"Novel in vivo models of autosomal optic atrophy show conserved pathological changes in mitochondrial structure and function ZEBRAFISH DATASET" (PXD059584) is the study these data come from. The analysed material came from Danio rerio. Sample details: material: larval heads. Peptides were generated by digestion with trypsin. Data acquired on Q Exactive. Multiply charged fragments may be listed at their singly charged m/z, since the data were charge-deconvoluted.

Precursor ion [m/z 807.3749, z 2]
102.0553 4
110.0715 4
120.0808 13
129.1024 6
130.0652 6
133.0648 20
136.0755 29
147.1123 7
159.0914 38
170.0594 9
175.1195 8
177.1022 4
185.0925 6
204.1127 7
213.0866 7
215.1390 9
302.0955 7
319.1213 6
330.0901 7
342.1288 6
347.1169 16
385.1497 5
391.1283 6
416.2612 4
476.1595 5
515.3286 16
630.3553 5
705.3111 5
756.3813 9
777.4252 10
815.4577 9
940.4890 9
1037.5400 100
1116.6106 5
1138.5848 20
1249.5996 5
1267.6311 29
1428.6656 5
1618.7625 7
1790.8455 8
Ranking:
* WC[Carbamidomethyl]ETPYFDVAVAR - very high, 99%
Modifications: carbamidomethylation on C2
Calculated mass: 1612.7344 Da
Cleavages seen: 9 of 12
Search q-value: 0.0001
Organism: Danio rerio
Precursor neutral mass: 1612.735 Da
Order not shown by the fragments: W1-C2, A10-A12
Explained peaks:
102.0553 4 imm. E
110.0715 4 unknown
120.0808 13 imm. F
129.1024 6 unknown
130.0652 6 unknown
133.0648 20 unknown
136.0755 29 imm. Y
147.1123 7 unknown
159.0914 38 imm. W
170.0594 9 unknown
175.1195 8 y1
177.1022 4 unknown
185.0925 6 unknown
204.1127 7 unknown
213.0866 7 unknown
215.1390 9 unknown
302.0955 7 unknown
319.1213 6 a2
330.0901 7 unknown
342.1288 6 unknown
347.1169 16 b2
385.1497 5 unknown
391.1283 6 internal C[Carbamidomethyl]ET
416.2612 4 y4
476.1595 5 b3
515.3286 16 y5
630.3553 5 y6
705.3111 5 unknown
756.3813 9 unknown
777.4252 10 y7
815.4577 9 unknown
940.4890 9 y8
1037.5400 100 y9
1116.6106 5 unknown
1138.5848 20 y10
1249.5996 5 unknown
1267.6311 29 y11
1428.6656 5 unknown
1618.7625 7 unknown
1790.8455 8 unknown